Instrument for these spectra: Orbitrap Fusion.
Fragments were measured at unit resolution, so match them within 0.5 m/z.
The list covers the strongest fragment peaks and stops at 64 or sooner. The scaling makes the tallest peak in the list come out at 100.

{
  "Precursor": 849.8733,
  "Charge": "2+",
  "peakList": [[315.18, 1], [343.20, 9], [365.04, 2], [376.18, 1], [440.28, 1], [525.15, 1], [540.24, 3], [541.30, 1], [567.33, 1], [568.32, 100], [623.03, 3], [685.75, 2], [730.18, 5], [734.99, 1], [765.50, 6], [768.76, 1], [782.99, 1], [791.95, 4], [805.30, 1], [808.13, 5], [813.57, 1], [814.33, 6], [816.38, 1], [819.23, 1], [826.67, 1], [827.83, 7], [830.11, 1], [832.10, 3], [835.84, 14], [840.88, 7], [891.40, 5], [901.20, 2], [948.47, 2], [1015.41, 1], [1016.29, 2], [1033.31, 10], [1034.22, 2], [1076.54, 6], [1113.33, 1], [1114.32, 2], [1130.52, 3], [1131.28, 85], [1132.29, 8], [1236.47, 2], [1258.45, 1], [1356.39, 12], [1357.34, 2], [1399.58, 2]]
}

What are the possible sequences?
[+229.1629]-LPQPPEGQC[+57.0215]YS[+79.9663]N (prob. 0.99)

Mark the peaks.
623.03 y4, 808.13 y6, 1131.28 y9, 1356.39 y11, 343.20 b1, 568.32 b3, 891.40 b6, 948.47 b7, 1076.54 b8, 1236.47 b9, 1399.58 b10, 365.04 y3-H3PO4, 525.15 y4-H3PO4, 1016.29 y8-H2O, 1033.31 y9-H3PO4, 1258.45 y11-H3PO4, 315.18 a1, 540.24 a3, 840.88 precursor-H2O^2, 1132.29 y9 M+1, 1357.34 y11 M+1

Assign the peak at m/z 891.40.
The peak at m/z 891.40 is the ion b6, which here means the first 6 residues (LPQPPE), charge 1+.

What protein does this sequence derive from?
Ubiquitin-conjugating enzyme E2 variant 1 (UBE2V1, Q13404), residues 136 to 147.

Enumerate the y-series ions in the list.
y4, y6, y9 and y11.